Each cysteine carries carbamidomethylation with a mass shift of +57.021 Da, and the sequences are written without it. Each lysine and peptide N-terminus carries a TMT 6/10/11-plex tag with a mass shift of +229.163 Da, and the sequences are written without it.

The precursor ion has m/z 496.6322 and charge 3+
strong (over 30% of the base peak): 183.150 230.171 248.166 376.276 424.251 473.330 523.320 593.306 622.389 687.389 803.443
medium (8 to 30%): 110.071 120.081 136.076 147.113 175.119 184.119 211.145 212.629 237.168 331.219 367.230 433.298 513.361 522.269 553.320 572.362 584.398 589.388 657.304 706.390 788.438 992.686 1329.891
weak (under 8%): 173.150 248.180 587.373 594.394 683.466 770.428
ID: TIQDTLNPK - very high, 99%
Mods: only the fixed ones; Calculated monoisotopic mass: 1486.8761 Da; Mass error: -0.9 ppm; Matched intensity: 28%; Backbone bonds with an ion: 7 of 8; Observed mass: 1486.875 Da; Order not fixed by the main ion series: I2-Q3
Peak assignments:
ion	m/z
whole tag	230.171
y2^2+	237.168
b1	331.219
y1	376.276
y2	473.330
b3	572.362
y3	587.373
b4	687.389
b5-H2O	770.428
b5	788.438

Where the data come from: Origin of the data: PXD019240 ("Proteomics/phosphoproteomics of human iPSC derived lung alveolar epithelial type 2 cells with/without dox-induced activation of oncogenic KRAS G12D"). Taxon: Homo sapiens. Conditions of this sample: strain: iPSC line with NKX2-1 GFP and SFTPC tdTomato reporters; material: iPSC-derived alveolar epithelial type 2 cells; genotype: doxycycline-inducible KRAS G12D in AAVS1; extract: whole proteome; tmt mix: doxycycline vs vehicle. Proteins were digested with trypsin. MS instrument: Q Exactive HF-X. Peaks come from MaxQuant's processed lists, in which most multiply charged fragments are given as 1+.